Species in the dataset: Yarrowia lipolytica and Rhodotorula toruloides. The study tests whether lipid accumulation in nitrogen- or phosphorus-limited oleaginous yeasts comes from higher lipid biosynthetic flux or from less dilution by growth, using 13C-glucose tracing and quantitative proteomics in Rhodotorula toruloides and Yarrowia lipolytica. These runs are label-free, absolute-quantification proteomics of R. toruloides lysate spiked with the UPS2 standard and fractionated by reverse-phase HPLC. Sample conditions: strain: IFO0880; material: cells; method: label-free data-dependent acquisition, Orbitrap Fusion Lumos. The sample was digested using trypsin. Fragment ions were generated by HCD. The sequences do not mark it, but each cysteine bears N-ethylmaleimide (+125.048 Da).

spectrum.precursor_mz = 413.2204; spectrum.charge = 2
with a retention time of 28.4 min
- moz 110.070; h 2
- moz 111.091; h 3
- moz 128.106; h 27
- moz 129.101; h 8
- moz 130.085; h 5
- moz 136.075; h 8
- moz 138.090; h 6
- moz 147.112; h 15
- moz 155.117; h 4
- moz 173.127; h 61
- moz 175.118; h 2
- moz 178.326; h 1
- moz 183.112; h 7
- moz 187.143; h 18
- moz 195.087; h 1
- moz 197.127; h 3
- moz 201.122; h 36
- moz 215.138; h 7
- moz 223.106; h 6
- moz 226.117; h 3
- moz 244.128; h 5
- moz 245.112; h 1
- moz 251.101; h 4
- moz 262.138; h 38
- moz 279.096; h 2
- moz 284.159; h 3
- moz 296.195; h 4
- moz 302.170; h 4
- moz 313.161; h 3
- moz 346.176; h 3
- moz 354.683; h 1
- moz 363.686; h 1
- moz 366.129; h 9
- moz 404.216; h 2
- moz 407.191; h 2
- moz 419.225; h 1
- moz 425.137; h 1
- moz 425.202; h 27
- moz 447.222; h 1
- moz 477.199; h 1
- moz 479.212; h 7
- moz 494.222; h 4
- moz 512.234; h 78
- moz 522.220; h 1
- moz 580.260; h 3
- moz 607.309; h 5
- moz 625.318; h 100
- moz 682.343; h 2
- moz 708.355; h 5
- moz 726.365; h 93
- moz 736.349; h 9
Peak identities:
ion	m/z
y1 +K	147.112
y2 +D	262.138
y3 +Y	425.202
y4 +S	512.234
y5 +I	625.318
y5++	313.161
y6 +T	726.365
y6++	363.686
b2 +VT	201.122
y1-H2O	129.101
y1-NH3	130.085
y2-H2O	244.128
y2-NH3	245.112
y3-H2O	407.191
y4-H2O	494.222
y5-H2O	607.309
y6-H2O	708.355
y6-H2O++	354.683
b2-H2O	183.112
b3-H2O	296.195
a2	173.127
precursor-H2O++	404.216
internal TI-CO	187.143
internal TI-H2O	197.127
internal TI	215.138
internal SY-CO	223.106
internal SY	251.101
internal YD	279.096
internal TIS-H2O	284.159
internal TIS	302.170
internal SYD	366.129
internal ISYD	479.212
imm. Y	136.075
Shortlist:
  VTISYDK | 99%
Chemical formula: C37H60N8O13
Theoretical neutral mass: 824.4280 Da
Bond coverage: 6 of 6
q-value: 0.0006